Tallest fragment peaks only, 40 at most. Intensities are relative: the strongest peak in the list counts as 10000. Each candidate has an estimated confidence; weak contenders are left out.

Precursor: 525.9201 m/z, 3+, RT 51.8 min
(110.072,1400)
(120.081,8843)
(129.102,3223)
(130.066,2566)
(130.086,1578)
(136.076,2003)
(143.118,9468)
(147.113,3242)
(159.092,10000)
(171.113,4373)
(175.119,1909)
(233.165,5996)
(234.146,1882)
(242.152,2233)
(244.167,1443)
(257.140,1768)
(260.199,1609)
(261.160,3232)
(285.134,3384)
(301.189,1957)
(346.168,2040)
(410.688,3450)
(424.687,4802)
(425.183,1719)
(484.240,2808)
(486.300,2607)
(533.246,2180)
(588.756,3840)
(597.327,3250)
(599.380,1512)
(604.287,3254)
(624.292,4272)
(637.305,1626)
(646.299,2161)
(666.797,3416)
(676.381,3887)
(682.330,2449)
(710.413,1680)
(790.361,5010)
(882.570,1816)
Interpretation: GLNPWIEVDGGVGPK and a calcium ion in place of two protons (+37.947 Da), position not fixed by the fragments
Posterior probability: 0.40
Observed mass: 1574.738 Da
Fragment ions: y1 147.113, y2 244.167, y3 301.189, y12(2+) 646.299, b2 171.113, y1-H2O 129.102, y1-NH3 130.086, y12-H2O(2+) 637.305, a2 143.118, imm W 159.092

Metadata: The proteins were cleaved with trypsin. Fragmentation = HCD.